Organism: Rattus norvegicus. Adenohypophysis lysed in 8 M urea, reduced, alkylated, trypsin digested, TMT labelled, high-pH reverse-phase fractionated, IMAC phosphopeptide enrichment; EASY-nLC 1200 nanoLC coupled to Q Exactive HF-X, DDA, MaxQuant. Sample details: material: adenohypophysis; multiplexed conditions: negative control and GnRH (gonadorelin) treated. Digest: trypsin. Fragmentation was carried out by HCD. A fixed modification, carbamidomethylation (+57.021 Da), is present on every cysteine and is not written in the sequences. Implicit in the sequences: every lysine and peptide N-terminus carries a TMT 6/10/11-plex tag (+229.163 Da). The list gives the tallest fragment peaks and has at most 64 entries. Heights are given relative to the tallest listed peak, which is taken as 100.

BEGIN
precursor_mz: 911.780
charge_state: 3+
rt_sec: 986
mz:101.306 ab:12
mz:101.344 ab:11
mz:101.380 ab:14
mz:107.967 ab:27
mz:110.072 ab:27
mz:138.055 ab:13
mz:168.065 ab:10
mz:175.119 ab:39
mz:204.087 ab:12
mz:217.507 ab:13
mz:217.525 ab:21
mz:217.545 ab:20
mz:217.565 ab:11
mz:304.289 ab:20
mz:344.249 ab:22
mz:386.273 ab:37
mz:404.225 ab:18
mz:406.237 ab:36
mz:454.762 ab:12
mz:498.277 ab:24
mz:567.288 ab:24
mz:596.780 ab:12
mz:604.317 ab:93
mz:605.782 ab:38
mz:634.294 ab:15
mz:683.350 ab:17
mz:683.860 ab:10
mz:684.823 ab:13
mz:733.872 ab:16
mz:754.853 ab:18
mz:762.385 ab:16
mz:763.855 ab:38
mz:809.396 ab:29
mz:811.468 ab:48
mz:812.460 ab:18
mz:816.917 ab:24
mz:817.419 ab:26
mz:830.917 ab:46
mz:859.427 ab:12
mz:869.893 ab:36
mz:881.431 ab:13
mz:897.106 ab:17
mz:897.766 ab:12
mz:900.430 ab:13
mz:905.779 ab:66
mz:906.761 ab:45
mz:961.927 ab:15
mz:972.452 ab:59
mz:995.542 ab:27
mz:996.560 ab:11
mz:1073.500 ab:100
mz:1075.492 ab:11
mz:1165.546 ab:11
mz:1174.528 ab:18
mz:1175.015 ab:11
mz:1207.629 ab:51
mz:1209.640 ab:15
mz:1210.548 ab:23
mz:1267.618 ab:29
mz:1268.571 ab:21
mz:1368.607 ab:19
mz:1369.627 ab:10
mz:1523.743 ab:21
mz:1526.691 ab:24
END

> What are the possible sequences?
RPGAAEPSPDGTTGHTYNQYTQR (99%)

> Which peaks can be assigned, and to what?
175.119: y1
404.225: y3
567.288: y4
809.396: y6
972.452: y7
1073.500: y8
1210.548: y9
605.782: y9^2+
634.294: y10^2+
1368.607: y11
684.823: y11^2+
1526.691: y13
763.855: y13^2+
869.893: y15^2+
961.927: y17^2+
1174.528: y22^2+
386.273: b1
811.468: b6
406.237: b6^2+
454.762: b7^2+
995.542: b8
498.277: b8^2+
1207.629: b10
604.317: b10^2+
683.350: b12^2+
733.872: b13^2+
1523.743: b14
762.385: b14^2+
830.917: b15^2+
881.431: b16^2+
1165.546: b20^2+
596.780: y9-H2O^2+
754.853: y13-H2O^2+
1075.492: b19-NH3^2+
905.779: p-H2O^3+
110.072: imm(H)

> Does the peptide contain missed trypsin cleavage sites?
Missed sites: 0.